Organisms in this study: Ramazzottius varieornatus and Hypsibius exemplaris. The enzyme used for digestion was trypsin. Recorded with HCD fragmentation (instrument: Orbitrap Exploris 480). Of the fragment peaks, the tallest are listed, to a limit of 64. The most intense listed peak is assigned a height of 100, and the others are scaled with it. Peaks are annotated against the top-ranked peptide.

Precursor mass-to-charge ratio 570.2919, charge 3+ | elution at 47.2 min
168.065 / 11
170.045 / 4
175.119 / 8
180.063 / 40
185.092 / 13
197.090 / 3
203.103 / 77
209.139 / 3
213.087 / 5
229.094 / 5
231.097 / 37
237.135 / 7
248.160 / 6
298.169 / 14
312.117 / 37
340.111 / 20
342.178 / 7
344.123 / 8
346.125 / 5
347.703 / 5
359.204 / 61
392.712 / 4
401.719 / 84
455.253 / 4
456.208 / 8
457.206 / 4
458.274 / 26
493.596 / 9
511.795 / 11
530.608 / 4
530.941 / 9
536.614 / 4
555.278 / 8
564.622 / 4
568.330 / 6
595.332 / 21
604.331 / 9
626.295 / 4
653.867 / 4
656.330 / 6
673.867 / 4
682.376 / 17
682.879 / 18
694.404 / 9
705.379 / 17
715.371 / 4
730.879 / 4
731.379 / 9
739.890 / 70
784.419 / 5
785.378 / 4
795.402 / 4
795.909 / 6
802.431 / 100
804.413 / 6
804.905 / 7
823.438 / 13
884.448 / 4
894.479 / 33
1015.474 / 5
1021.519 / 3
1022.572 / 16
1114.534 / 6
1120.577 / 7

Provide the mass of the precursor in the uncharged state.
A neutral mass of 1707.854 Da follows from (m/z − 1.00728) × 3.

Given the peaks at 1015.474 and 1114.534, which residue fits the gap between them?
The spacing of 99.060 matches valine (V), whose residue mass is 99.068.

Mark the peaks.
175.119 = y1 +R, 359.204 = y3 +PS, 458.274 = y4 +V, 595.332 = y5 +H, 298.169 = y5^2+, 694.404 = y6 +V, 347.703 = y6^2+, 823.438 = y7 +E, 894.479 = y8 +A, 1022.572 = y9 +K, 511.795 = y9^2+, 568.330 = y10^2+ +L, 653.867 = y12^2+ +GN, 682.376 = y13^2+ +G, 455.253 = y13^3+, 739.890 = y14^2+ +D, 493.596 = y14^3+, 804.413 = y15^2+ +E, 231.097 = b2 +TE, 346.125 = b3 +D, 1015.474 = b10, 1114.534 = b11 +V, 626.295 = b12^2+ +H, 342.178 = y3-NH3, 673.867 = y13-NH3^2+, 730.879 = y14-H2O^2+, 731.379 = y14-NH3^2+, 795.402 = y15-H2O^2+, 795.909 = y15-NH3^2+, 213.087 = b2-H2O, 203.103 = a2, 564.622 = p-NH3^3+, 185.092 = internal PS, 209.139 = internal VH-CO, 229.094 = internal GGN, 237.135 = internal VH, 682.879 = y13^2+ M+1

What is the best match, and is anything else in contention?
- TEDGGNLKAEVHVPSR, 0.99